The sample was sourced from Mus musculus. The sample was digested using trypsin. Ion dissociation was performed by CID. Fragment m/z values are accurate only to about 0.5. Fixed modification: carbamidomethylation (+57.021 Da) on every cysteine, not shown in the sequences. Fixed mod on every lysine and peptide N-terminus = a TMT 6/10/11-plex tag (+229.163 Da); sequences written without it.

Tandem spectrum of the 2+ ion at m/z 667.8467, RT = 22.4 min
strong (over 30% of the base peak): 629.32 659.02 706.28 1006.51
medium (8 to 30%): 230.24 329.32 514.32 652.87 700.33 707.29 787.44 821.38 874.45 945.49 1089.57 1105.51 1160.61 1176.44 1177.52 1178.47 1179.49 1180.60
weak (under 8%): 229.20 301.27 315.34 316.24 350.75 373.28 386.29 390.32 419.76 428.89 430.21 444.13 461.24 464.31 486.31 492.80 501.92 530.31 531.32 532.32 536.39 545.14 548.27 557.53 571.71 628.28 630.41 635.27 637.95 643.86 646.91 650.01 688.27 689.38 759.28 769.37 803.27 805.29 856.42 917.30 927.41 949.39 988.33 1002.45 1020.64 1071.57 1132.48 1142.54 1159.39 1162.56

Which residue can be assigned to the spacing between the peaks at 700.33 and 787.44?
The interval measures 87.11 and matches serine (S), residue mass 87.03.

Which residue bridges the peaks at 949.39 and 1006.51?
The residue matching the gap of 57.12 is glycine (G), residue mass 57.02.

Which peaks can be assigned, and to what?
390.32 = y_4+ | 461.24 = y_5+ +A | 548.27 = y_6+ +S | 635.27 = y_7+ +S | 706.28 = y_8+ +A | 821.38 = y_9+ +D | 949.39 = y_10+ +Q | 1006.51 = y_11+ +G | 329.32 = b_1+ +V | 386.29 = b_2+ +G | 514.32 = b_3+ +Q | 629.32 = b_4+ +D | 700.33 = b_5+ +A | 787.44 = b_6+ +S | 874.45 = b_7+ +S | 945.49 = b_8+ +A | 1002.45 = b_9+ +G | 1089.57 = b_10+ +S | 1160.61 = b_11+ +A | 373.28 = y_4-NH3+ | 444.13 = y_5-NH3+ | 531.32 = y_6-NH3+ | 688.27 = y_8-H2O+ | 769.37 = b_6-H2O+ | 856.42 = b_7-H2O+ | 927.41 = b_8-H2O+ | 1071.57 = b_10-H2O+ | 1142.54 = b_11-H2O+ | 301.27 = a_1+ | 486.31 = a_3+ | 659.02 = prec-H2O++ | 630.41 = b_4+ isotope | 707.29 = y_8+ isotope

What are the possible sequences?
1) VGQDASSAGSAR (confident)

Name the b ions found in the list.
b1, b2, b3, b4, b5, b6, b7, b8, b9, b10 and b11.

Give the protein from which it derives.
Ephrin-B2 (Efnb2, P52800), residues 167 to 178.

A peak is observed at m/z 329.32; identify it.
m/z 329.32 is labelled b_1+, which refers to the first residue (V), charge 1+.